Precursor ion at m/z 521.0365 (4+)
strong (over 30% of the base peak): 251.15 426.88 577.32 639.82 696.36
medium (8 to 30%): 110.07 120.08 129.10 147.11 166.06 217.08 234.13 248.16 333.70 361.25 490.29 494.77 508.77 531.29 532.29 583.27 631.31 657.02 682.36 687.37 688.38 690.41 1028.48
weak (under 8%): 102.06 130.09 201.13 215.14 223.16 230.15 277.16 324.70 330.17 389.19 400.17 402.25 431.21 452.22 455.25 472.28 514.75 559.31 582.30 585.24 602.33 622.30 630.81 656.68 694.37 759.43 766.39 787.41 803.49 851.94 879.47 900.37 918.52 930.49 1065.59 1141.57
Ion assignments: 147.11 (y1), 248.16 (y2), 361.25 (y3), 490.29 (y4), 577.32 (y5), 690.41 (y6), 803.49 (y7), 402.25 (y7++), 918.52 (y8), 1065.59 (y9), 694.37 (y12++), 851.94 (y15++), 656.68 (y17+++), 251.15 (b2), 879.47 (b8), 508.77 (b9++), 582.30 (b10++), 639.82 (b11++), 426.88 (b11+++), 696.36 (b12++), 129.10 (y1-H2O), 130.09 (y1-NH3), 230.15 (y2-H2O), 472.28 (y4-H2O), 559.31 (y5-H2O), 630.81 (b11-H2O++), 787.41 (b14-H2O++), 223.16 (a2), 201.13 (internal SI), 215.14 (internal LT), 217.08 (internal SE), 330.17 (internal LSE), 400.17 (internal HFD), 431.21 (internal SELT), 102.06 (imm E), 110.07 (imm H), 120.08 (imm F), 657.02 (y17+++ isotope)
Peptide: LHKDSINAHFDILSELTK - very strong, 99%
Formula: C93H149N25O29
From protein: DUF2193 domain-containing protein (MMP0961, Q6LYM9)

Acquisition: The study covers Nitratidesulfovibrio vulgaris str. Hildenborough and Methanococcus maripaludis S2. Recorded for this sample: material: whole cells; medium: CCMA medium, anaerobic, 37 °C; time: stationary phase. The protease used was trypsin. Instrument: Orbitrap Exploris 480 (fragmentation by HCD).